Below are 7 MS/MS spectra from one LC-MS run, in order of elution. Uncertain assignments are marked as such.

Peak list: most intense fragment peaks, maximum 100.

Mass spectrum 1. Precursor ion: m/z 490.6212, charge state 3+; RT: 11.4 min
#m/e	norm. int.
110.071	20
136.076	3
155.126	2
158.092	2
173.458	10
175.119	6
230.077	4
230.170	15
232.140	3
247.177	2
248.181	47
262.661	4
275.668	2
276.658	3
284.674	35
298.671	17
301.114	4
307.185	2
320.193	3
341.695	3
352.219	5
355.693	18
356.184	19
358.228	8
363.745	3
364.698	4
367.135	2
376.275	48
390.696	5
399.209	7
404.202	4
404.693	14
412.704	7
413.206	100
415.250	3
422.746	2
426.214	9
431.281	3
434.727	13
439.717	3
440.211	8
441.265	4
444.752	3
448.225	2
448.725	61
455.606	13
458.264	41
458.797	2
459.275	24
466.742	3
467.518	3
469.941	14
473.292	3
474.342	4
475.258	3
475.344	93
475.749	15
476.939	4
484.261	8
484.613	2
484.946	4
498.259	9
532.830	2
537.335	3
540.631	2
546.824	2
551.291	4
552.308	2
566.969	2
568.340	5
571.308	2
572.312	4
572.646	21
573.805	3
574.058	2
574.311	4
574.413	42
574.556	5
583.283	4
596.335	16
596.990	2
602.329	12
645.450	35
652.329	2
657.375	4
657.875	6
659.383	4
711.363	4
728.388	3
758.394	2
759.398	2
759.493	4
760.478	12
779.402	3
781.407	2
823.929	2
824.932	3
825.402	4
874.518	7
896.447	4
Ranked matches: {"(tmt)-QTHN(deam)NAVVK(tmt)": "strong, 85%", "(tmt)-QTHNN(deam)AVVK(tmt)": "very weak, 15%"}
Annotation for the first candidate: b5^2 = 413.206 | y2 = 475.344 | b6^2 = 448.725 | y1 = 376.275 | y3 = 574.413 | y4 = 645.450 | b2 = 459.275 | immonium H = 110.071 | b4^2 = 356.184 | b3^2 = 298.671 | b3 = 596.335 | intact tag = 230.170 | b5-NH3^2 = 404.693 | b7^2 = 498.259 | b6-NH3^2 = 440.211 | b1 = 358.228 | y6 = 874.518 | a3 = 568.340 | b4 = 711.363 | b5 = 825.402 | y5 = 759.493 | internal N(deam)N = 230.077 | b5-H2O^2 = 404.202 | b6 = 896.447 | b2-H2O = 441.265 | internal N(deam)NA = 301.114 | parent-NH3^3 = 484.946 | a2 = 431.281 | b6-H2O^2 = 439.717 | parent-H2O^3 = 484.613 | internal HN(deam)N = 367.135

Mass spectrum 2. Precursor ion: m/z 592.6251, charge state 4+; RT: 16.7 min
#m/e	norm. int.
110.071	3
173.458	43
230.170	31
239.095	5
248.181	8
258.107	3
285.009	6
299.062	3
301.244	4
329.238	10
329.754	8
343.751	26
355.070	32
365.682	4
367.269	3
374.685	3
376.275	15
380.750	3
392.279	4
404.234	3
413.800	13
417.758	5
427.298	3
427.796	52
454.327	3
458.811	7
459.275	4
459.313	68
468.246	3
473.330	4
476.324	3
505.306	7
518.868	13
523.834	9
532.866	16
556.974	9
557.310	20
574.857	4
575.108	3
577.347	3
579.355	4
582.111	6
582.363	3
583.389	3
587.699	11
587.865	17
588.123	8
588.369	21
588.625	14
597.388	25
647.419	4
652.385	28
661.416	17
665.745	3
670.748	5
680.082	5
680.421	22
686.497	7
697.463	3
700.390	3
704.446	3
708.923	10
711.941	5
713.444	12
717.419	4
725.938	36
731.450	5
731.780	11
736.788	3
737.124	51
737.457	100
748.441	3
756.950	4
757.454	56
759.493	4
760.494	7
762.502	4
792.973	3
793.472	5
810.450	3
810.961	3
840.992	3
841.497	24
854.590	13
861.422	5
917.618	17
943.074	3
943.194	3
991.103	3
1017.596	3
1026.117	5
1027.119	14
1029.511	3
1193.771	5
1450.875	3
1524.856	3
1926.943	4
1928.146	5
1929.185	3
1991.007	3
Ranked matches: {"(tmt)-VK(tmt)PAPIEQEPSK(tmt)K(tmt)": "very strong, 99%"}
Annotation: y4^2 = 459.313 | y9^2 = 757.454 | b4^2 = 427.796 | b9^2 = 725.938 | intact tag = 230.170 | y7^2 = 652.385 | b2^2 = 343.751 | b7^2 = 597.388 | y11^2 = 841.497 | y12^3 = 680.421 | parent-NH3^4 = 588.369 | y6^2 = 587.865 | b8^2 = 661.416 | y4 = 917.618 | b6^2 = 532.866 | y1 = 376.275 | parent-NH3^4+i = 588.625 | b4 = 854.590 | y8^2 = 708.923 | b1 = 329.238 | y5^2 = 523.834 | parent-H2O^4 = 588.123 | b2 = 686.497 | y9^3 = 505.306 | b7 = 1193.771 | y10^2+i = 793.472 | y6-NH3^2 = 579.355 | a1 = 301.244 | b3^2 = 392.279 | b9-NH3^2 = 717.419 | b9 = 1450.875 | b5^2 = 476.324 | internal EQ = 258.107 | y10^2 = 792.973 | y9-H2O^2 = 748.441 | y2^2 = 367.269 | internal PIEQ = 468.246

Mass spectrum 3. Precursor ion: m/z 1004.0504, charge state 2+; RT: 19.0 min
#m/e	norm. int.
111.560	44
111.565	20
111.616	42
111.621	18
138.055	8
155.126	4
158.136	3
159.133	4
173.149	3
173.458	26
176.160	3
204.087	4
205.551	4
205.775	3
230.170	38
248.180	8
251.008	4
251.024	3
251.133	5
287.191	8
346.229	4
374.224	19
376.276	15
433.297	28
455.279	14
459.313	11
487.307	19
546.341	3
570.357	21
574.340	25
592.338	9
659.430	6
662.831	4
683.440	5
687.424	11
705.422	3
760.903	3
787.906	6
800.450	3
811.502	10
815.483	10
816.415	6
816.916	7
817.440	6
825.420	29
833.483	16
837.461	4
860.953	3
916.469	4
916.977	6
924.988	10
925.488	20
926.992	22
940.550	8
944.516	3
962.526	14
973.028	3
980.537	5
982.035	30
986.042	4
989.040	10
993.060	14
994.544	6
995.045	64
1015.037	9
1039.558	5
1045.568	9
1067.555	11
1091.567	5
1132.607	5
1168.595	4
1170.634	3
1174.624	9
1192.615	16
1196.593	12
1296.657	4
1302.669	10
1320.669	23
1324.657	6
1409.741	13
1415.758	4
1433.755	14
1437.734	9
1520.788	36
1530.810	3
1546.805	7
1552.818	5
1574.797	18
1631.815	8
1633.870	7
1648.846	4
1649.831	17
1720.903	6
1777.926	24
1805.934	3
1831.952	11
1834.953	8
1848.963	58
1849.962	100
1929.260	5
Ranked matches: {"(tmt)-GSISIQTEEQIHGK(tmt) with a sodium ion in place of a proton (+21.982 Da) (unlocalised)": "strong, 90%"}
Annotation: parent-H2O^2 = 995.045 | intact tag = 230.170 | y11 = 1520.788 | y2 = 433.297 | b4 = 574.340 | y9 = 1320.669 | y3 = 570.357 | b3 = 487.307 | b2 = 374.224 | b12 = 1574.797 | y8 = 1192.615 | y1 = 376.276 | y6 = 962.526 | y10 = 1433.755 | a11 = 1409.741 | b9 = 1196.593 | b5 = 687.424 | a3 = 459.313 | y5 = 811.502 | y9-H2O = 1302.669 | b6 = 815.483 | b8 = 1045.568 | b11 = 1437.734 | b1 = 287.191 | b13 = 1631.815 | a12 = 1546.805 | y12 = 1633.870 | b13^2+i = 816.916 | b12^2 = 787.906 | b10 = 1324.657 | a5 = 659.430 | y12^2 = 817.440 | y13 = 1720.903 | b13^2 = 816.415 | y4 = 683.440 | y7 = 1091.567 | a9 = 1168.595 | a10 = 1296.657 | y10-H2O = 1415.758 | a2 = 346.229 | y11^2 = 760.903 | y13^2 = 860.953 | a4 = 546.341 | y6-H2O = 944.516

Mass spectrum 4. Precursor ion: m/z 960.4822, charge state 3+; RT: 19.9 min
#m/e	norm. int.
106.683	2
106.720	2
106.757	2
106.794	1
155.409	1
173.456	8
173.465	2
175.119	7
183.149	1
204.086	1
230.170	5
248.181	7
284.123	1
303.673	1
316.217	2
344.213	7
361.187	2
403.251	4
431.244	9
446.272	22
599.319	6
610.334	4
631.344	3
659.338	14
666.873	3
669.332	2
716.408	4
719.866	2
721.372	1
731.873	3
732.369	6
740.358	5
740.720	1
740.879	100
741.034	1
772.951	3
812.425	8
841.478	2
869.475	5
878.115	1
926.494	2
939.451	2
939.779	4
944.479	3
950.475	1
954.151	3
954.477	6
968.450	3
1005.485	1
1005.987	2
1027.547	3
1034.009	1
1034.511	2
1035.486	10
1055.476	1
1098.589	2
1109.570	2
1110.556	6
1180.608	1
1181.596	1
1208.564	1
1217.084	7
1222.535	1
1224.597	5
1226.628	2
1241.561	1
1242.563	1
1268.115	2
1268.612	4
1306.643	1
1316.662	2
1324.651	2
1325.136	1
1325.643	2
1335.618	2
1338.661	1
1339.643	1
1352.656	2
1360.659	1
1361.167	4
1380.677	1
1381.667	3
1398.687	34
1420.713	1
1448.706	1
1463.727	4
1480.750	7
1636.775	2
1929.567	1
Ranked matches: {"(tmt)-NSPMPLGTAQGDPGEAGTRPGPDASLR with an M+1 precursor": "very strong, 99%"}
Annotation: y15^2 = 740.879 | b12 = 1398.687 | y4 = 446.272 | b4 = 659.338 | b2 = 431.244 | y8 = 812.425 | y1 = 175.119 | b23^2 = 1217.084 | b1 = 344.213 | y15 = 1480.750 | parent-NH3^3 = 954.477 | y15-NH3^2 = 732.369 | y23^2 = 1110.556 | y12^2 = 599.319 | intact tag = 230.170 | y25^2 = 1224.597 | b6 = 869.475 | y26^2+i = 1268.612 | a2 = 403.251 | y15-NH3 = 1463.727 | a4 = 631.344 | y15-H2O^2 = 731.873 | parent-H2O^3 = 954.151 | b12-NH3 = 1381.667 | b8 = 1027.547 | b9 = 1098.589 | y26^2 = 1268.115 | b19^2+i = 1034.511 | b7 = 926.494 | y11-NH3 = 1109.570 | y21^2+i = 1005.987 | a6 = 841.478 | b10 = 1226.628 | b26^2 = 1352.656 | a1 = 316.217 | y12-NH3 = 1180.608 | b12-H2O = 1380.677 | internal PGE = 284.123 | y21^2 = 1005.485 | b19^2 = 1034.009 | b23-NH3^2 = 1208.564

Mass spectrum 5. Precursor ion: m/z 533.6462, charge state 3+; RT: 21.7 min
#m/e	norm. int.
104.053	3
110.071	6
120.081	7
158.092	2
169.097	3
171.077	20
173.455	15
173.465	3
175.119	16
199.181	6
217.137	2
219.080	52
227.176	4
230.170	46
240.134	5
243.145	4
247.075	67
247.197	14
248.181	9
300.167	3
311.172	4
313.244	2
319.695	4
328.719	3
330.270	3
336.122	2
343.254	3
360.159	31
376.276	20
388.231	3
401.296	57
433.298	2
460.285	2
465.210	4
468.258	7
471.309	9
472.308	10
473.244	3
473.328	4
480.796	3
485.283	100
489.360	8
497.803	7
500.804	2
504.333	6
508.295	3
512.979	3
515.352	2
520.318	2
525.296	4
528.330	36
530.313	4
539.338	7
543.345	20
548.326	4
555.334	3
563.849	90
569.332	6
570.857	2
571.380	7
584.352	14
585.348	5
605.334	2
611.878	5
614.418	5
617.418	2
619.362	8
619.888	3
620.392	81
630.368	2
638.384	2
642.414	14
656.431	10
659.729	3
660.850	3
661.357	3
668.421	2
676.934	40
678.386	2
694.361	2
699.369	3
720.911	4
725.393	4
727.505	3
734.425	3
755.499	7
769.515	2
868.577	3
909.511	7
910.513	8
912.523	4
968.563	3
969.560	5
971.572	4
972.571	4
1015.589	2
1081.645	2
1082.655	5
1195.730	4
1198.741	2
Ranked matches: {"DMLLANK(tmt)VPAAAR": "very strong, 99%"}
Annotation: y5 = 485.283 | y9^2 = 563.849 | y10^2 = 620.392 | b2 = 247.075 | a2 = 219.080 | intact tag = 230.170 | y11^2 = 676.934 | y8^2 = 528.330 | b3 = 360.159 | internal ANK(tmt) = 543.345 | y1 = 175.119 | y6 = 584.352 | internal ANK(tmt)V = 642.414 | internal LANK(tmt) = 656.431 | internal NK(tmt) = 472.308 | y7^2 = 471.309 | internal NK(tmt)V = 571.380 | y5-NH3 = 468.258 | internal LL-CO = 199.181 | y10-NH3^2 = 611.878 | internal PAA = 240.134 | y5^2 = 243.145 | internal LL = 227.176 | internal PAAA = 311.172 | y9-NH3^2 = 555.334 | b4 = 473.244 | y3-NH3 = 300.167 | y4 = 388.231 | immonium M = 104.053 | internal PA = 169.097 | b7^2 = 508.295 | b7 = 1015.589 | y1-NH3 = 158.092 | y11-NH3^2 = 668.421

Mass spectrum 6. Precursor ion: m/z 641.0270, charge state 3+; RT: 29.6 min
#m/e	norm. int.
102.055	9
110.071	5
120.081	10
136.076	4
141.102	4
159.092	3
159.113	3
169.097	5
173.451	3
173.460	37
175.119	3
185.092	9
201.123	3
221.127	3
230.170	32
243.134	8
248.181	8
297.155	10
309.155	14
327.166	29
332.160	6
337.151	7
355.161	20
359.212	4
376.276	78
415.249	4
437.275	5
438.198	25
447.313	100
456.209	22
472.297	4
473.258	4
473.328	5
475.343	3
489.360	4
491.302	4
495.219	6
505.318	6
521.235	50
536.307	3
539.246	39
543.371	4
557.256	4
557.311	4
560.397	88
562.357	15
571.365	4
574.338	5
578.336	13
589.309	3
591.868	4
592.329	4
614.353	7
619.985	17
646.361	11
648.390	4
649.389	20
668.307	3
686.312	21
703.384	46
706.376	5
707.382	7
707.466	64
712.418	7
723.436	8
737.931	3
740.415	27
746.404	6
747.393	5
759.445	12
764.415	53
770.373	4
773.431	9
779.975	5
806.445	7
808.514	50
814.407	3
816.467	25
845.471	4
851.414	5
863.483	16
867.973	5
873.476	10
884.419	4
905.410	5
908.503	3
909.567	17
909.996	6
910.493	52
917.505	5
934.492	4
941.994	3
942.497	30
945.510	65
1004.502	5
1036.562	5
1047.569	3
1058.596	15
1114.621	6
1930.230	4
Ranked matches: {"(tmt)-SILSENLQDLSDK(tmt) with an M+1 precursor": "weak, 60%", "something unlisted": "weak, 40%"}
Annotation: y1 = 376.276 | intact tag = 230.170 | y3 = 578.336 | b5 = 759.445 | b6 = 873.476 | immonium E = 102.055 | y5 = 806.445 | b8 = 1114.621 | b3 = 543.371 | y6 = 934.492 | y2 = 491.302 | y7 = 1047.569

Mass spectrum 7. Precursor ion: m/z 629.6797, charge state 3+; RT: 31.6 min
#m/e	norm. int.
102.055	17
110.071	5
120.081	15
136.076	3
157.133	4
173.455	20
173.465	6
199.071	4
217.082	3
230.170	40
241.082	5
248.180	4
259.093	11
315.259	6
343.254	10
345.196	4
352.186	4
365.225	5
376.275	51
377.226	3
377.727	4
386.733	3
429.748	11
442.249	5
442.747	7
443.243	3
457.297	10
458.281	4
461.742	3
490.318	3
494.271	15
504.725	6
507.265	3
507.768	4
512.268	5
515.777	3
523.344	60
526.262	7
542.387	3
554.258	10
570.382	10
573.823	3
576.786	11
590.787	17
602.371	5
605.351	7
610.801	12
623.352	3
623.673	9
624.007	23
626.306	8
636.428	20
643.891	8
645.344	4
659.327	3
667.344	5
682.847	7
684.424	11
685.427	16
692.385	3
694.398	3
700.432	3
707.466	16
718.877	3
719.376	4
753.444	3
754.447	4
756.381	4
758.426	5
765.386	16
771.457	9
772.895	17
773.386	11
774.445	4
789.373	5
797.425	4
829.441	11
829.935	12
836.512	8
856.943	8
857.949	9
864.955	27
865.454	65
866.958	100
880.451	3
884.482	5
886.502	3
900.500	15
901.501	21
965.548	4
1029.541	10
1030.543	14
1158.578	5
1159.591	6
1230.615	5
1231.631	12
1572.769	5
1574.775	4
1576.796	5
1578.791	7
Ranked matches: {"(tmt)-INLNSEEEALFK(tmt) with a sodium ion in place of a proton (+21.982 Da) (unlocalised)": "strong, 90%"}
Annotation: y2 = 523.344 | y1 = 376.275 | intact tag = 230.170 | parent-NH3^3 = 624.007 | y3 = 636.428 | immonium E = 102.055 | y11^2 = 772.895 | y4 = 707.466 | y6^2 = 494.271 | b6 = 900.500 | immonium F = 120.081 | b4 = 684.424 | y5^2 = 429.748 | b3 = 570.382 | b1 = 343.254 | b2 = 457.297 | b7 = 1029.541 | parent-H2O^3 = 623.673 | b5 = 771.457 | a1 = 315.259 | b5-H2O = 753.444 | a3 = 542.387 | y9^2 = 659.327

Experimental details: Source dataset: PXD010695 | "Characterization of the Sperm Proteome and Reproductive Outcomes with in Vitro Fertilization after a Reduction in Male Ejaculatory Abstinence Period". Sample origin: Homo sapiens. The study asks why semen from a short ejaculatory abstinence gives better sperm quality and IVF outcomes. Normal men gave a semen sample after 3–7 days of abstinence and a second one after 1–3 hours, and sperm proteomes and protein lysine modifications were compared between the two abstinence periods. Sample details: material: sperm from semen; clinical group: normal. Digestion of the proteins employed trypsin. Tandem mass spectra were obtained on Orbitrap Fusion by means of HCD fragmentation.